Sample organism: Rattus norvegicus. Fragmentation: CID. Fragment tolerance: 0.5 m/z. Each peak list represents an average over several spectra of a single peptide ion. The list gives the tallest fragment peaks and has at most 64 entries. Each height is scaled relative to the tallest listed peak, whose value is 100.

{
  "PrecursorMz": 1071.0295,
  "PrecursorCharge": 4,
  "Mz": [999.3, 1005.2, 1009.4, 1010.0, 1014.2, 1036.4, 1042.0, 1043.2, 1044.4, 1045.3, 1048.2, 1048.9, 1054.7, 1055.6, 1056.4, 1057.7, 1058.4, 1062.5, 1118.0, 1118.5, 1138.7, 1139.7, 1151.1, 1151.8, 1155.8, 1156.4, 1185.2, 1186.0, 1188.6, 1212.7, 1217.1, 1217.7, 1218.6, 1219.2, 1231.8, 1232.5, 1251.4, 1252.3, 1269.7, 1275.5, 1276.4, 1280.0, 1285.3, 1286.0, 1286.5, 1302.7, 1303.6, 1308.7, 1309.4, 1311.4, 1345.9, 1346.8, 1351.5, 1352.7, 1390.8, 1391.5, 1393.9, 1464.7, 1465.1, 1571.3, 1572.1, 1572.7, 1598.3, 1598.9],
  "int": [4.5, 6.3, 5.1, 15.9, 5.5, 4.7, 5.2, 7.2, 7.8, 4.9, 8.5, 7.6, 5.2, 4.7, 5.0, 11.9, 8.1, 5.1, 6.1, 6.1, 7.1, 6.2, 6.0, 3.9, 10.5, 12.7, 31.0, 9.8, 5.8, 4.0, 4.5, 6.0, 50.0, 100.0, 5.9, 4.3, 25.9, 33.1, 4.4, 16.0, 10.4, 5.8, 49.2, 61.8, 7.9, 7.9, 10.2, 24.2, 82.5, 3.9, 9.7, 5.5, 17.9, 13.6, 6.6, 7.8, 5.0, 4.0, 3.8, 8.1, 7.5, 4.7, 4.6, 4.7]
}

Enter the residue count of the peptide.
Peptide length = 39 residues.

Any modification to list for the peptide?
Modifications to report: none.

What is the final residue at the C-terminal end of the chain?
Lysine, i.e. K.

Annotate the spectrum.
* 1138.7 = y10
* 1269.7 = y11 +M
* 1058.4 = y19²⁺
* 1217.7 = y22²⁺ +CSE
* 1598.9 = y29²⁺
* 1156.4 = y31³⁺ +NR
* 1185.2 = y32³⁺ +S
* 1219.2 = y33³⁺ +T
* 1252.3 = y34³⁺ +V
* 1286.0 = y35³⁺ +T
* 1309.4 = y36³⁺ or b36³⁺
* 1139.7 = y10 iso1

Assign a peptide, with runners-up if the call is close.
  LNQATVTSNRPGLFYGQCSEICGSNHSFMPIVLEMVPLK - 0.99

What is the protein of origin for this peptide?
Cytochrome c oxidase subunit 2 (Mt-co2, P00406), residues 179 to 217.

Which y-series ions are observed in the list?
y10, y11, y19, y22, y29, y31, y32, y33, y34 and y35.